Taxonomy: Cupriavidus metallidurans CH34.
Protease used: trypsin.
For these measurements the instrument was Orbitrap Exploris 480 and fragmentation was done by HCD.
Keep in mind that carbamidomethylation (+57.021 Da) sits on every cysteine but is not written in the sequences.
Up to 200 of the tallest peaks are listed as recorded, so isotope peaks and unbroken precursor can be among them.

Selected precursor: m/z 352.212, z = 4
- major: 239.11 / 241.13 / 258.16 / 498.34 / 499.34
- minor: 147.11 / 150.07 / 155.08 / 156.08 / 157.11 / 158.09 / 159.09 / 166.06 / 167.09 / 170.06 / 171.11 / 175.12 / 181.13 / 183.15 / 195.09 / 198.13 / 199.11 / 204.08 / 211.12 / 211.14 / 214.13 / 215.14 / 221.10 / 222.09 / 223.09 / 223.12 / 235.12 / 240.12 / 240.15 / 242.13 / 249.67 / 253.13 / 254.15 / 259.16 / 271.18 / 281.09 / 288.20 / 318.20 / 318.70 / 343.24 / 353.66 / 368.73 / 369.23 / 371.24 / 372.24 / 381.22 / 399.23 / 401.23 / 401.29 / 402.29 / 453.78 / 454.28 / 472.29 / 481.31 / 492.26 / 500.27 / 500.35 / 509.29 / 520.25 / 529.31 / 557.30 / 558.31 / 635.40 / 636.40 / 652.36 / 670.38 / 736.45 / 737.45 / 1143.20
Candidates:
  TRLEGITHPLIR - 99%
Molecular formula: C62H108N20O17
Calculated mass: 1404.8201 Da
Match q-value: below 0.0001
Measured neutral mass: 1404.819 Da
Order not fixed by the main ion series: T1-R2
Matched peaks: 175.12 y1, 288.20 y2, 401.29 y3, 498.34 y4, 249.67 y4²⁺, 635.40 y5, 318.20 y5²⁺, 736.45 y6, 368.73 y6²⁺, 453.78 y8²⁺, 258.16 b2, 371.24 b3, 557.30 b5, 157.11 y1-H2O, 158.09 y1-NH3, 271.18 y2-NH3, 481.31 y4-NH3, 509.29 y9-H2O²⁺, 240.15 b2-H2O, 241.13 b2-NH3, 343.24 a3, 529.31 a5, 171.11 int(GI), 183.15 int(PL-CO), 211.12 int(TH-CO), 211.14 int(PL), 215.14 int(IT), 221.10 int(TH-H2O), 235.12 int(HP), 239.11 int(TH), 381.22 int(RLE-H2O), 399.23 int(RLE), 240.12 int(TH) isotope, 242.13 b2-NH3 isotope, 259.16 b2 isotope, 318.70 y5²⁺ isotope, 369.23 y6²⁺ isotope, 372.24 b3 isotope, 402.29 y3 isotope, 454.28 y8²⁺ isotope, 499.34 y4 isotope, 558.31 b5 isotope, 636.40 y5 isotope, 737.45 y6 isotope